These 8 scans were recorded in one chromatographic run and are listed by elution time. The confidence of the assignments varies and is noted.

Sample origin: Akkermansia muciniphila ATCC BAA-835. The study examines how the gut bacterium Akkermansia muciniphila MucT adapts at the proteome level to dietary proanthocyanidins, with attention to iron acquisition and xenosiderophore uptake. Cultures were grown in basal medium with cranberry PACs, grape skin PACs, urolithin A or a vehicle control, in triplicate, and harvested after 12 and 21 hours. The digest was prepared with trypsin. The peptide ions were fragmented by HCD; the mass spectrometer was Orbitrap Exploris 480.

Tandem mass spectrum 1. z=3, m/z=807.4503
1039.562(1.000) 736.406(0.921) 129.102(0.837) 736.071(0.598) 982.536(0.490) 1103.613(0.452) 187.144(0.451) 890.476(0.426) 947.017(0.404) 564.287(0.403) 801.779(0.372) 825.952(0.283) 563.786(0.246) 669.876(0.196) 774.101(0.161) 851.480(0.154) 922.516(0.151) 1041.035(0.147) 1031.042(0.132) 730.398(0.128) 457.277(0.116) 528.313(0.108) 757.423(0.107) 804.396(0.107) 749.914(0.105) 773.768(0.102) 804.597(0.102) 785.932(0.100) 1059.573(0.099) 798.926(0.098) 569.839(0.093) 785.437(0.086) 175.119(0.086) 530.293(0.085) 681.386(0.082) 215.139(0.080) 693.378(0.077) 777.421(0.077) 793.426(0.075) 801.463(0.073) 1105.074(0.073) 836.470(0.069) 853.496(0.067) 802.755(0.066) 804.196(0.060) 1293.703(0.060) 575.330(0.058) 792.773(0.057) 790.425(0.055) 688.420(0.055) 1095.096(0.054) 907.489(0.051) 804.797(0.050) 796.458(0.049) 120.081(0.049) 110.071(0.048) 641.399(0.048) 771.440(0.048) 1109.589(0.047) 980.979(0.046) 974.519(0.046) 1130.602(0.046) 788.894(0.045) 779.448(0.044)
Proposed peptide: TLKNAIEHNRLAHAYLFVGPR
Confidence in the match: 99%
Alternative assignments: none in contention
Theoretical neutral mass: 2419.3237 Da
Intensity explained: 68%
Bonds covered: 15 of 20
Residues the ladder does not order: N9-L11, F17-P20
Ion assignments: H immonium at 110.071, F immonium at 120.081, y1+ at 175.119, a2+ at 187.144, b2+ at 215.139, b4+ at 457.277, b5+ at 528.313, y9++ at 530.293, y5+ at 575.330, b6+ at 641.399, b12++ at 681.386, y6+ at 688.420, y18+++ at 693.378, y19+++ at 736.071, y19+++ iso1 at 736.406, b13++ at 749.914, y13++ at 757.423, y20+++ at 773.768, y20+++ iso1 at 774.101, b14++ at 785.437, b14++ iso1 at 785.932, prec-NH3+++ at 801.779, y14++ at 825.952, y7+ at 851.480, y15++ at 890.476, y8+ at 922.516, y16++ at 947.017, y17++ at 982.536, y18-NH3++ at 1031.042, y18++ at 1039.562, y9+ at 1059.573, y19-NH3++ at 1095.096, y19++ at 1103.613, y10+ at 1130.602

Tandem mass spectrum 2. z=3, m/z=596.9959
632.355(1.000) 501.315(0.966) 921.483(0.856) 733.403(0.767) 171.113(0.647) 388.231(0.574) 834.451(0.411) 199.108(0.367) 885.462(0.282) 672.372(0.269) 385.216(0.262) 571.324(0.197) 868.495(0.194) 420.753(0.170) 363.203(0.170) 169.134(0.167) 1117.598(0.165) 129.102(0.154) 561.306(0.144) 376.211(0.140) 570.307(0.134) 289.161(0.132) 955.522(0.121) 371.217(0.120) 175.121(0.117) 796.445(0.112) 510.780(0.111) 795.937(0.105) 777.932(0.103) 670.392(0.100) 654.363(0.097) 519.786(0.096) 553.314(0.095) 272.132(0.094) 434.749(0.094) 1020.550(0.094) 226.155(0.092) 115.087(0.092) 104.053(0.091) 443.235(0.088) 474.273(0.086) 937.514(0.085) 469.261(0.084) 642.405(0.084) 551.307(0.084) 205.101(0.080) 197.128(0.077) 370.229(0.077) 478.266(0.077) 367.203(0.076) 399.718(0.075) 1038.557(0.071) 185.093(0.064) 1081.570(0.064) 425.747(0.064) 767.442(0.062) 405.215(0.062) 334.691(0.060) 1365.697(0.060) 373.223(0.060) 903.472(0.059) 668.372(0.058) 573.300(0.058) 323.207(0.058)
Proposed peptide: TPPKFTPVSTTMLVNR
Confidence in the match: 99%
Alternative assignments: none in contention
Theoretical neutral mass: 1787.9604 Da
Intensity explained: 82%
Bonds covered: 12 of 15
Residues the ladder does not order: T1-P2, P3-F5
Ion assignments: M immonium at 104.053, internal PV-CO at 169.134, a2+ at 171.113, y1+ at 175.121, internal PV at 197.128, b2+ at 199.108, internal PK at 226.155, y2-NH3+ at 272.132, y2+ at 289.161, internal PPK at 323.207, y6++ at 367.203, internal PKF at 373.223, b7-H2O++ at 376.211, b7++ at 385.216, y3+ at 388.231, b8-H2O++ at 425.747, b8++ at 434.749, b9-H2O++ at 469.261, internal PKFT at 474.273, b9++ at 478.266, y4+ at 501.315, y9++ at 510.780, b10-H2O++ at 519.786, b5-H2O+ at 553.314, b11-H2O++ at 570.307, b5+ at 571.324, y5+ at 632.355, b6-H2O+ at 654.363, internal PPKFTP at 668.372, internal PKFTPV at 670.392, b6+ at 672.372, y6+ at 733.403, y14++ at 795.937, y14++ iso1 at 796.445, y7+ at 834.451, b8+ at 868.495, y8-H2O+ at 903.472, y8+ at 921.483, b9-H2O+ at 937.514, b9+ at 955.522, y9+ at 1020.550, b10-H2O+ at 1038.557, y10+ at 1117.598

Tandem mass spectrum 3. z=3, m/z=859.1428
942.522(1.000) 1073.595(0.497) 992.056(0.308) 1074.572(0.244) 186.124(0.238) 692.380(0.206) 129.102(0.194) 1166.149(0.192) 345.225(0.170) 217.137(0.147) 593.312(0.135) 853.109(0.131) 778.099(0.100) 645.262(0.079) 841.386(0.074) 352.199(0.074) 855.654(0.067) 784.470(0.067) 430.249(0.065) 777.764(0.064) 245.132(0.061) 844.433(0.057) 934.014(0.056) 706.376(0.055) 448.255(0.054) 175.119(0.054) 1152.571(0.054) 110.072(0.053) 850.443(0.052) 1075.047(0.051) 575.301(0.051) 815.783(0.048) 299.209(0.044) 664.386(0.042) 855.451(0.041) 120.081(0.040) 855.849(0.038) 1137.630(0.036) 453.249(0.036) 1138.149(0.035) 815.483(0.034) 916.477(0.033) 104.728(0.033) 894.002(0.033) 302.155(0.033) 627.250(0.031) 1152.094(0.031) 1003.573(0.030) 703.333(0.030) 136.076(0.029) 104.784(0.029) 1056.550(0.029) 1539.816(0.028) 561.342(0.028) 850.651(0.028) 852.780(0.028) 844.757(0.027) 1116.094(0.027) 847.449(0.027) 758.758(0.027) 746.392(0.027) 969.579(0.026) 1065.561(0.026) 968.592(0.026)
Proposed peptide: MLGKYVPGSFERLEAIPVKDGLR
Confidence in the match: 70%
Alternative assignments: MIGKYVPGSFERLEAIPVKDGLR (20%)
Mass alone cannot separate the I and L versions.
Ion assignments under the best match: F immonium at 120.081, Y immonium at 136.076, y1+ at 175.119, internal GK at 186.124, a2+ at 217.137, b2+ at 245.132, internal LGK at 299.209, b3+ at 302.155, y3+ at 345.225, b4+ at 430.249, internal GKYV at 448.255, b5-H2O+ at 575.301, b5+ at 593.312, a6+ at 664.386, b6+ at 692.380, y20+++ at 758.758, y21+++ at 777.764, y21+++ iso1 at 778.099, y7+ at 784.470, y16++ at 894.002, y17-NH3++ at 934.014, y17++ at 942.522, y9+ at 968.592, y18++ at 992.056, y19++ at 1073.595, b20++ at 1116.094, y20++ at 1137.630, y21++ at 1166.149

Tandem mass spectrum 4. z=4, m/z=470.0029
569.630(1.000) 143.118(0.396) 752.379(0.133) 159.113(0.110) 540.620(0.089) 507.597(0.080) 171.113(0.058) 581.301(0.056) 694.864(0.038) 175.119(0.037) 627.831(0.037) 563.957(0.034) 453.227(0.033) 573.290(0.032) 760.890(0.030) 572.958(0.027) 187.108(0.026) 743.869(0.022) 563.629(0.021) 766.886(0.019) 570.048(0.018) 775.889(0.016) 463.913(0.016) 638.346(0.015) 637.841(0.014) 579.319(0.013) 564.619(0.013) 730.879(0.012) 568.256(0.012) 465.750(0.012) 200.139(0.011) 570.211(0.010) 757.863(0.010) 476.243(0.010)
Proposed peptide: GISVDNIARLNRDFMR
Confidence in the match: 90%
Alternative assignments: none in contention
Theoretical neutral mass: 1875.9737 Da
Intensity explained: 81%
Bonds covered: 7 of 15
Residues the ladder does not order: G1-I2, D5-R9, L10-R12, F14-M15
Ion assignments: a2+ at 143.118, internal SV-CO at 159.113, b2+ at 171.113, y1+ at 175.119, internal SV at 187.108, y3+ at 453.227, y7++ at 476.243, y12+++ at 507.597, y13+++ at 540.620, y4+ at 568.256, y14+++ at 569.630, y9-NH3++ at 581.301, y10-NH3++ at 637.841, y10-NH3++ iso1 at 638.346, y11-NH3++ at 694.864, y12++ at 760.890

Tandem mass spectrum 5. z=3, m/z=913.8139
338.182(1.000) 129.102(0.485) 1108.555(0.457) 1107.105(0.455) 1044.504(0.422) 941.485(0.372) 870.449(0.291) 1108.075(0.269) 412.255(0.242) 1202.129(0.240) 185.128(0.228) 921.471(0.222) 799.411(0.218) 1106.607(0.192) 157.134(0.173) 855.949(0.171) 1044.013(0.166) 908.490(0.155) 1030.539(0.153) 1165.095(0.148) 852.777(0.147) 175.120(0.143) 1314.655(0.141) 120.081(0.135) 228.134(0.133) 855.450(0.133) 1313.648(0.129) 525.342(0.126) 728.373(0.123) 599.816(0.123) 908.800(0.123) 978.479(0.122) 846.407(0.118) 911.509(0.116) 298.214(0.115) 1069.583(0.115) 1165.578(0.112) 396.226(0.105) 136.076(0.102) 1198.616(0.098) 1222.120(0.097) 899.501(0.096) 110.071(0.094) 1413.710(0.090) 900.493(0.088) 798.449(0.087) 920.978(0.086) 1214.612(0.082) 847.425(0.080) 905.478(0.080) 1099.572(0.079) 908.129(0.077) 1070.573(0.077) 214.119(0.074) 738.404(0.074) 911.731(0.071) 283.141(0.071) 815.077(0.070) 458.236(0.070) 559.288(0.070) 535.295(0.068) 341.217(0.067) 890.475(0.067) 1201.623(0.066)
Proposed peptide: ALLNLKMDMPSLVDEKAAAFKDYR
Confidence in the match: 99%
Alternative assignments: none in contention
Theoretical neutral mass: 2738.4135 Da
Intensity explained: 52%
Bonds covered: 18 of 23
Residues the ladder does not order: A1-L2, P10-S11, L12-V13, F20-D22
Ion assignments: F immonium at 120.081, Y immonium at 136.076, a2+ at 157.134, y1+ at 175.120, b2+ at 185.128, internal AAA at 214.119, internal LN at 228.134, b3+ at 298.214, y2+ at 338.182, internal LLN at 341.217, b4+ at 412.255, b5+ at 525.342, y9++ at 535.295, y10++ at 599.816, y5+ at 728.373, y6+ at 799.411, y15++ at 855.450, y15++ iso1 at 855.949, y7+ at 870.449, b8+ at 899.501, prec-NH3+++ at 908.129, y16++ at 920.978, y8+ at 941.485, y17++ at 978.479, b9+ at 1030.539, y18++ at 1044.013, y9+ at 1069.583, y10+ at 1198.616, b22++ at 1201.623, b11+ at 1214.612, y11+ at 1313.648, y11+ iso1 at 1314.655

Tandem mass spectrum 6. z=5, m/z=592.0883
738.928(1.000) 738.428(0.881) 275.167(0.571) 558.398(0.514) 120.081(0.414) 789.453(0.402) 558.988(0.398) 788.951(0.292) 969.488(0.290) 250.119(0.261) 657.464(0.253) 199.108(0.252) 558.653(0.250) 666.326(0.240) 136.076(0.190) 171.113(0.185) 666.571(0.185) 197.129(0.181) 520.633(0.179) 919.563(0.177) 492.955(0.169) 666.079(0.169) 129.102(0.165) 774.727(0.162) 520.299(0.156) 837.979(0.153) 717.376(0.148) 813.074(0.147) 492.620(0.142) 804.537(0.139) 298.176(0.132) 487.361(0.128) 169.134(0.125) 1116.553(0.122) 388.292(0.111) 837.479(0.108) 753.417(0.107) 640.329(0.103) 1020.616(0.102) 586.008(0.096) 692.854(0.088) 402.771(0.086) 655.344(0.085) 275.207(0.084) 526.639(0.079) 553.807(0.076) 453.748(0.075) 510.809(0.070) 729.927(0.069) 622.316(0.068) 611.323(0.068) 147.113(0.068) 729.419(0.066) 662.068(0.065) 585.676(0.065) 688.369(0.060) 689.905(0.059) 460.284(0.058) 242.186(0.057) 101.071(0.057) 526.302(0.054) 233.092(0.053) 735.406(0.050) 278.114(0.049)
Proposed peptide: NYQNDGDSVYRLFYDTVKGGDFRAR
Confidence in the match: 90%
Alternative assignments: none in contention
Theoretical neutral mass: 2955.3900 Da
Intensity explained: 21%
Bonds covered: 11 of 24
Residues the ladder does not order: N1-Y2, Q3-N4, G6-D7, Y10-F13, T16-V17, K18-D21, F22-R25
Ion assignments: Q immonium at 101.071, F immonium at 120.081, Y immonium at 136.076, a2+ at 250.119, y4++ at 275.167, b2+ at 278.114, y8++ at 453.748, y10++ at 553.807, y11++ at 611.323, y16+++ at 655.344, y17+++ at 688.369, y12++ at 692.854, y18+++ at 717.376, y20+++ at 774.727, y21+++ at 813.074
Apparently also in the isolation window: VPTPTGSLTDFVAVLKK [z=3] - y1+ at 147.113, b2+ at 197.129, y2+ at 275.207, b3+ at 298.176, y3+ at 388.292, y4+ at 487.361, y5+ at 558.398, b7+ at 640.329, y6+ at 657.464, b8+ at 753.417, y7+ at 804.537, y8+ at 919.563, b10+ at 969.488, y9+ at 1020.616, b11+ at 1116.553

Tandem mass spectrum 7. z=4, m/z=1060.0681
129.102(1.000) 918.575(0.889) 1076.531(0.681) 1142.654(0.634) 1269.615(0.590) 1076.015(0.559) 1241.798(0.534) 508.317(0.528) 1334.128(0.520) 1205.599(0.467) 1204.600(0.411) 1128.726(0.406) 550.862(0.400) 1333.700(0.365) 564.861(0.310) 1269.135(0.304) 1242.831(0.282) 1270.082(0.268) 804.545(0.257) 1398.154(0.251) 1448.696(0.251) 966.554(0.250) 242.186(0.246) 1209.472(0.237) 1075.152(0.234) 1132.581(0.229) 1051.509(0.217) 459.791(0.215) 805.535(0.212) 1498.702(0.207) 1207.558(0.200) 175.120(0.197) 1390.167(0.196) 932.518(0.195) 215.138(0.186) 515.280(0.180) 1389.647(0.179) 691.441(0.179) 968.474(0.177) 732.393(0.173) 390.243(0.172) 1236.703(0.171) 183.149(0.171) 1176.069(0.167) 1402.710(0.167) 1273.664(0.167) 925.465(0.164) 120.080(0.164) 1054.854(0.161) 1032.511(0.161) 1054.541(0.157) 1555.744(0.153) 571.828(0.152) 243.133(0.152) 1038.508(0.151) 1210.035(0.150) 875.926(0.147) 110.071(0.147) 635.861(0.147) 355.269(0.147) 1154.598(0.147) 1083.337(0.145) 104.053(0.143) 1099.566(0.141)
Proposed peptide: ILTLHLINPLITTQEEGSISQSVTMDEMPLSINLDKSR
Confidence in the match: 90%
Alternative assignments: none in contention
Theoretical neutral mass: 4236.2022 Da
Intensity explained: 44%
Bonds covered: 19 of 37
Residues the ladder does not order: I1-L6, T12-E15, S22-D26, E27-M28, P29-L30, S31-I32, N33-D35, K36-S37
Ion assignments: M immonium at 104.053, H immonium at 110.071, y1+ at 175.120, internal LT at 215.138, y3+ at 390.243, b8++ at 459.791, b9++ at 508.317, b10++ at 564.861, y10++ at 571.828, b6+ at 691.441, y6+ at 732.393, b7+ at 804.545, b8+ at 918.575, y8+ at 932.518, y17++ at 968.474, y18++ at 1032.511, y19++ at 1076.015, b10+ at 1128.726, y20++ at 1132.581, y10+ at 1142.654, y21++ at 1176.069, y22++ at 1204.600, b11+ at 1241.798, y23++ at 1269.135, y12+ at 1402.710, y27++ at 1498.702

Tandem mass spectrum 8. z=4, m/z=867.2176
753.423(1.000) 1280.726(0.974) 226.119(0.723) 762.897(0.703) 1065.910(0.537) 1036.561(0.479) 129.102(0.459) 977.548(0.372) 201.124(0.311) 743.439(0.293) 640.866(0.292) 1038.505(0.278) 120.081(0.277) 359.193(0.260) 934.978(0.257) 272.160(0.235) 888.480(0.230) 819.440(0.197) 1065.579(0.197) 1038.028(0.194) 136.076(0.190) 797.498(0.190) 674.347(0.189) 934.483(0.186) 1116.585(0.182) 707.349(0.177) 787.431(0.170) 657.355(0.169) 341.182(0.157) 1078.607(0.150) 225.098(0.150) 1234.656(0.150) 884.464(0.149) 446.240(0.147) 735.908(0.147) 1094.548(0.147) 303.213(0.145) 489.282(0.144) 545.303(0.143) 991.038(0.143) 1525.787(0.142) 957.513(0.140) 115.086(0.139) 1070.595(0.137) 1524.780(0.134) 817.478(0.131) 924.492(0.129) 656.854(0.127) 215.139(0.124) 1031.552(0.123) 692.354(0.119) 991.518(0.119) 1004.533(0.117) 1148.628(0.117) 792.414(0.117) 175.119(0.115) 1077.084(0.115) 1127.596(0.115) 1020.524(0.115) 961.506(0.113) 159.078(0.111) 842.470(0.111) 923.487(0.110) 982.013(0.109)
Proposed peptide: TGISPELFQRVGSILTELPDSFTPHPTLEKR
Confidence in the match: 90%
Alternative assignments: none in contention
Theoretical neutral mass: 3464.8304 Da
Intensity explained: 40%
Bonds covered: 14 of 30
Residues the ladder does not order: T1-G2, P5-L7, F8-I14, T16-E17, P19-D20, S21-F22, P24-H25, P26-E29
Ion assignments: F immonium at 120.081, b2+ at 159.078, y1+ at 175.119, b3+ at 272.160, y2+ at 303.213, b4-H2O+ at 341.182, b4+ at 359.193, y8++ at 489.282, y11++ at 656.854, y11++ iso1 at 657.355, y6+ at 743.439, y13++ at 762.897, y14++ at 819.440, y24+++ at 923.487, y16++ at 934.483, y16++ iso1 at 934.978, y8+ at 977.548, y17-H2O++ at 982.013, y17++ at 991.038, y27+++ at 1036.561, y28+++ at 1065.579, y28+++ iso1 at 1065.910, y9+ at 1078.607, y13+ at 1524.780, y13+ iso1 at 1525.787
Apparently also in the isolation window: AKREAEELSAAQEVAAKISGLTVDLTLEVGQGGK [z=4] - y5+ at 446.240, y6+ at 545.303, y7+ at 674.347, y8+ at 787.431, y9+ at 888.480, y11+ at 1116.585